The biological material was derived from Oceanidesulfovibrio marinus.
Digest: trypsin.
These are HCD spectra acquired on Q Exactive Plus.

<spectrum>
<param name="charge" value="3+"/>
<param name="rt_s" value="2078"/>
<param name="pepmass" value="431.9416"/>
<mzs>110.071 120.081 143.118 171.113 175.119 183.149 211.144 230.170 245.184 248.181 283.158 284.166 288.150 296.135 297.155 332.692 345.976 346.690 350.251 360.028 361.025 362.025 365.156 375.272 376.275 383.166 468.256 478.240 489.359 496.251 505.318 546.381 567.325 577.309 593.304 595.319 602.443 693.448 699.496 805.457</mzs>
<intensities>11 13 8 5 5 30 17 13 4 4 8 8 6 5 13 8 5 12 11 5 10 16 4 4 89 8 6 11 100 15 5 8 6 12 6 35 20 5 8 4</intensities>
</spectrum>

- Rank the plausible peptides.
  TGHSLVPLLK(+229.16)
How sure: 99%

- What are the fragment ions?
  489.359: y2, 376.275: y1, 595.319: b6, 183.149: int(PL-CO), 602.443: y3, 211.144: int(PL), 496.251: b5, 230.170: cleaved tag, 577.309: b6-H2O, 346.690: b7(2+), 478.240: b5-H2O, 350.251: y4(2+), 110.071: imm H, 699.496: y4, 383.166: b4, 567.325: a6, 468.256: a5, 296.135: b3, 365.156: b4-H2O, 805.457: b8, 245.184: y2(2+)

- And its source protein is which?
  Adenylosuccinate lyase (DQK91_02565, A0A6P1ZM09), residues 78 to 87.

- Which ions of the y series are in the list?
  y1, y2, y3 and y4.